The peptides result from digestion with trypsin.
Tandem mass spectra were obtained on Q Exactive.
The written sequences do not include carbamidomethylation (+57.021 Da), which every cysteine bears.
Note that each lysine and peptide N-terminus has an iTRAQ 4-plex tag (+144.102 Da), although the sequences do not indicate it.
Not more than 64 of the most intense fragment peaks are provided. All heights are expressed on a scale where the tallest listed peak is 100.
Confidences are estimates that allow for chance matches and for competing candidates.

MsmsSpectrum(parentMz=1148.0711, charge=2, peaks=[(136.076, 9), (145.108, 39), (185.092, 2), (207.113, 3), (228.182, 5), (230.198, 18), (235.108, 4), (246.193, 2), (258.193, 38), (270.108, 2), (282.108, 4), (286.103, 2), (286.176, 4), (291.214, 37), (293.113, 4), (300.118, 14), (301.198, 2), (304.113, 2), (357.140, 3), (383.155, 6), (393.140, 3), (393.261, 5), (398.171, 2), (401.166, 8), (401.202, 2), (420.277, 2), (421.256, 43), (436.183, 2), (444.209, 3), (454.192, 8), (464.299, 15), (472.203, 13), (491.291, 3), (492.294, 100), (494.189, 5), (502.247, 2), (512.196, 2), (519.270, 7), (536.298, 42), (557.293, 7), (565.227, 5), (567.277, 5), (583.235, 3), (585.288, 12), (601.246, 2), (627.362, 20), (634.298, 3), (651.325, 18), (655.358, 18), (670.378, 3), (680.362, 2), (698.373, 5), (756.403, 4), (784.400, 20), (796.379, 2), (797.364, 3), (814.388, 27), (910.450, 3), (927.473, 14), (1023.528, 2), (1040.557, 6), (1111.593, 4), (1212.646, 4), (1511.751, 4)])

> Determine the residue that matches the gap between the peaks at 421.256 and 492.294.
It works out to 71.038, which fits alanine (A) (residue mass 71.037).

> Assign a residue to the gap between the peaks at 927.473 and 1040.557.
Gap of 113.084 observed, consistent with residue mass 113.084 for leucine or isoleucine (L/I).

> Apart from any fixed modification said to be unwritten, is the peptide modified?
Modifications to report: none.

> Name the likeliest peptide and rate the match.
* LYAYEPSDTALLYDNMK, 0.99

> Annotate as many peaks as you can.
imm. Y = 136.076, whole tag = 145.108, internal PS = 185.092, internal YA-CO = 207.113, a1 = 230.198, internal YA = 235.108, b1 = 258.193, internal PSD-H2O = 282.108, internal SDT-H2O = 286.103, internal TAL = 286.176, y1 = 291.214, internal YE = 293.113, internal PSD = 300.118, internal SDT = 304.113, internal YDN = 393.140, a2 = 393.261, internal YAY = 398.171, internal PSDT = 401.166, internal DTAL = 401.202, b2 = 421.256, a3 = 464.299, internal PSDTA = 472.203, b3 = 492.294, y3-NH3 = 519.270, y3 = 536.298, internal PSDTAL = 585.288, a4 = 627.362, y4-NH3 = 634.298, y4 = 651.325, b4 = 655.358, a5 = 756.403, b5 = 784.400, y5-H2O = 796.379, y5-NH3 = 797.364, y5 = 814.388, y6-NH3 = 910.450, y6 = 927.473, y7-NH3 = 1023.528, y7 = 1040.557, y8 = 1111.593, y9 = 1212.646, y12 = 1511.751

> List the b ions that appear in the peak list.
b1, b2, b3, b4 and b5.

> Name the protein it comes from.
Anterior gradient protein 2 homolog (Agr2, O88312), residues 149 to 165.